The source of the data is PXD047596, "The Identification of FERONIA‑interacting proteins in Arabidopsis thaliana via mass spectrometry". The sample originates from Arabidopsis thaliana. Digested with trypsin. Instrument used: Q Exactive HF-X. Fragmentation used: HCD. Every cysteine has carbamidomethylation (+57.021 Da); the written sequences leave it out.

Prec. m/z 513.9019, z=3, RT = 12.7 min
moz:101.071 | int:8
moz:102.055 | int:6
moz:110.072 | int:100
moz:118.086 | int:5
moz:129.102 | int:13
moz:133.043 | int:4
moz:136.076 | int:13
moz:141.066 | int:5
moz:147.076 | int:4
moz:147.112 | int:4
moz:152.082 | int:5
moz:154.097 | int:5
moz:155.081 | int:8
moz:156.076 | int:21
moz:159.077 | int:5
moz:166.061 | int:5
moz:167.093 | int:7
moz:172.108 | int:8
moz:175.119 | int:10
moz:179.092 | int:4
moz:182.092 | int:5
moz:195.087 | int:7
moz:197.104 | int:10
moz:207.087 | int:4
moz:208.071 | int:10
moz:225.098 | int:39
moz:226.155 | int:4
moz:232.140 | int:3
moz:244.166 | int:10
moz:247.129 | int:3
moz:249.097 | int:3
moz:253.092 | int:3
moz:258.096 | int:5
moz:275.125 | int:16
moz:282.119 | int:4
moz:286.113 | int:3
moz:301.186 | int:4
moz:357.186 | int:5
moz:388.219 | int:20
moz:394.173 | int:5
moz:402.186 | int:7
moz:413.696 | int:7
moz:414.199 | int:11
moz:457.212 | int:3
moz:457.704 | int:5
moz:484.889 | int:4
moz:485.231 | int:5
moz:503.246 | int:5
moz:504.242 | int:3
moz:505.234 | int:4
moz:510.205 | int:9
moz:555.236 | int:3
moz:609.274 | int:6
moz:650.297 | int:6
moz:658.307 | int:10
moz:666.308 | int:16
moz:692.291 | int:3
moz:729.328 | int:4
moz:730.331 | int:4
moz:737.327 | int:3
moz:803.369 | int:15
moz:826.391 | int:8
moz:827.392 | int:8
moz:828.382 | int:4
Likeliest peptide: SHGGGGGVQHYDSGPK
Match probability: 99%
Modifications: none; Elemental formula: C64H94N22O23; Precursor error: -1.5 ppm; Intensity explained: 62%; Bonds covered: 12 of 15; Residues the ladder does not order: none
Peak assignments:
imm Q 101.071
imm H 110.072
y(1)-H2O 129.102
imm Y 136.076
y(1) 147.112
int(GP) 155.081
int(HG-CO) 167.093
int(HG) 195.087
a(2) 197.104
b(2)-H2O 207.087
b(2) 225.098
y(2)-H2O 226.155
y(2) 244.166
b(3) 282.119
y(3) 301.186
y(4) 388.219
y(7)++ 402.186
y(8)-H2O++ 457.212
y(8)-NH3++ 457.704
y(15)+++ 484.889
y(5)-H2O 485.231
y(5) 503.246
b(7) 510.205
b(8) 609.274
y(14)++ 658.307
y(6) 666.308
b(9) 737.327
y(7) 803.369